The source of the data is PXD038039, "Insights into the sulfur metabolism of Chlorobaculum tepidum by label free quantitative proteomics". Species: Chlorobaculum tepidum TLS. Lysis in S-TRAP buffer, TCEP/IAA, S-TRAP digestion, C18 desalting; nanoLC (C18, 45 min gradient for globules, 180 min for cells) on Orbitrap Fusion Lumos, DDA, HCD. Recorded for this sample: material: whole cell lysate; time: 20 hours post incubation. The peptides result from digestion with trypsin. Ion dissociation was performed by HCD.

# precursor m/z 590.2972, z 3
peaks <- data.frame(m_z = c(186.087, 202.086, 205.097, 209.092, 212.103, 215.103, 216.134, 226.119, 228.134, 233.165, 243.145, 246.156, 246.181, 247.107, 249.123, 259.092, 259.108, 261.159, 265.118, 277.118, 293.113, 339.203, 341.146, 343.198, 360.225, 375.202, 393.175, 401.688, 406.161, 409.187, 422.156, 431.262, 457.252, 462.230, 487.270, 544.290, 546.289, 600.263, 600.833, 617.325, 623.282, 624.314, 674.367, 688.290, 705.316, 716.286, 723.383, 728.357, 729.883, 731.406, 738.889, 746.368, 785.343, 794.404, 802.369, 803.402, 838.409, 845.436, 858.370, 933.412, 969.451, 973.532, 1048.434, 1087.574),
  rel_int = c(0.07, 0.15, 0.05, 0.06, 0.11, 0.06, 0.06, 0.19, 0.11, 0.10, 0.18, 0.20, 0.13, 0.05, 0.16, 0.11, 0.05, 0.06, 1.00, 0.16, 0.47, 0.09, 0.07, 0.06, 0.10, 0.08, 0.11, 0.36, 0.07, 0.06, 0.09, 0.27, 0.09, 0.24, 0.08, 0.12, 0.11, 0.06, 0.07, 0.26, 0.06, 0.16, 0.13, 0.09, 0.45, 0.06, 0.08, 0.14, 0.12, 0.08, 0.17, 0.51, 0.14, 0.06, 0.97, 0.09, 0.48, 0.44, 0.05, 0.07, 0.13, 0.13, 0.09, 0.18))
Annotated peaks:
186.087  internal AN
216.134  y4++
228.134  internal LN
233.165  internal FL-CO
243.145  internal NK
246.181  y2
249.123  internal EF-CO
259.092  internal EE
259.108  internal EF-H2O
261.159  internal FL
265.118  a2
277.118  internal EF
293.113  b2
343.198  y3-NH3
360.225  y3
406.161  internal EEF
422.156  b3
431.262  y4
487.270  y9++
544.290  y10++
546.289  y5
600.833  y11++
617.325  y6
674.367  y12++
728.357  y7-H2O
729.883  y13-H2O++
738.889  y13++
746.368  y7
794.404  y14-H2O++
845.436  y8
973.532  y9
1087.574  y10
Sequences that fit:
  YEEFLNKVEADANVK (prob. 99%)
Elemental formula: C79H121N19O27
Monoisotopic mass: 1767.8679 Da
Precursor error: +1.0 ppm
Cleavages seen: 12 of 14
Neutral mass: 1767.870 Da
Order not shown by the fragments: Y1-E2, V14-K15
Looks chimeric with: SKGFGFVDMPNESEAR/3 at m/z 590.94, with y2 246.156, y3 375.202, y4 462.230, b6 624.314, y6 705.316, b7 723.383, y7 802.369, b8 838.409, y8 933.412, b9 969.451, y9 1048.434